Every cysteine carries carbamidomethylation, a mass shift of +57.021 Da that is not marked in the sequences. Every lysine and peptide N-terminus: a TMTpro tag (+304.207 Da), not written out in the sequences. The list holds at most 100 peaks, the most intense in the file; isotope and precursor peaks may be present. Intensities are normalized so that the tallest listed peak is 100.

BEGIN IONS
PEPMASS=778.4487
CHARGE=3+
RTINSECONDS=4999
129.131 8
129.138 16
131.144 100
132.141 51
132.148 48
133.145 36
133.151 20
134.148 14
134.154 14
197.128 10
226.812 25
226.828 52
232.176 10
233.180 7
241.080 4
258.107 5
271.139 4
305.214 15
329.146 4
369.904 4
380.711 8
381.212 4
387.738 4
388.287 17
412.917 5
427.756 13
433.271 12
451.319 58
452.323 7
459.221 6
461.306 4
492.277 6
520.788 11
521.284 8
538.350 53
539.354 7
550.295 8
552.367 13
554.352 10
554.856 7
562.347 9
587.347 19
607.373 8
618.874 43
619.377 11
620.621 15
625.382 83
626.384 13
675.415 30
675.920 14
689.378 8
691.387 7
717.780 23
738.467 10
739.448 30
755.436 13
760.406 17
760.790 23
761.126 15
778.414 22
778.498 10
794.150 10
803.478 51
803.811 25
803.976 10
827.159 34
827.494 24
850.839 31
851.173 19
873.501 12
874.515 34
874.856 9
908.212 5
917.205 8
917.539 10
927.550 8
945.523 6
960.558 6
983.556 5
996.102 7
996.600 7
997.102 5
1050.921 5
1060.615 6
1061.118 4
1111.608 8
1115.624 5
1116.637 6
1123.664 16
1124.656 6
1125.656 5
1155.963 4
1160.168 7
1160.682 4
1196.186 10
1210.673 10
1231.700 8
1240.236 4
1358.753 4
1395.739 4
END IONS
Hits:
1. PNAPAVEGAVPVFDITK, probability 0.99
Modified residues: only the fixed ones
Chemical formula: C95[13C]14H175N21[15N]4O30
Error: -1.9 ppm
Intensity explained: 30%
Bonds covered: 8 of 16
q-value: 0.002
Protein match: Cytochrome c domain-containing protein (Bd0284, Q6MR17)
Species: Bdellovibrio bacteriovorus
Neutral mass: 2332.324 Da
Specificity: one end was not made by the enzyme
Identified fragments: y1 +K at 451.319 | y2 +T at 552.367 | y5 +FDI at 927.550 | y7 +PV at 1123.664 | b3 +PNA at 587.347 | b5 +PA at 755.436 | b7 +VE at 983.556 | b9 +GA at 1111.608 | b10 +V at 1210.673 | tag ion at 305.214 | reporter at 129.131 | reporter at 129.138 | reporter at 131.144 | reporter at 132.141 | reporter at 132.148 | reporter at 133.145 | reporter at 133.151 | reporter at 134.148 | reporter at 134.154 | y1 13C at 452.323

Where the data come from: The proteins had been digested by trypsin. Acquired on Orbitrap Fusion Lumos.